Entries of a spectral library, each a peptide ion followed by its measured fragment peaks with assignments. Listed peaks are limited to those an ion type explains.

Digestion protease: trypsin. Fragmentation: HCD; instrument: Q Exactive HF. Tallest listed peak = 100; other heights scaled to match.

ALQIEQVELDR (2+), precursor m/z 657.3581
[101.071,59%] Q immonium
[102.056,4%] E immonium
[157.133,41%] a2
[175.119,23%] y1
[185.128,30%] b2
[214.154,10%] int LQ-CO
[242.149,17%] int LQ
[285.190,4%] a3
[290.145,9%] y2
[313.186,55%] b3
[371.191,11%] int QIE
[403.229,11%] y3
[426.269,8%] b4
[532.270,35%] y4
[555.313,4%] b5
[556.289,53%] y9-H2O^2+
[565.296,3%] y9^2+
[631.341,27%] y5
[742.366,5%] y6-NH3
[759.397,35%] y6
[888.438,100%] y7
[1001.524,98%] y8
[1129.583,25%] y9
Chance of being right: 0.99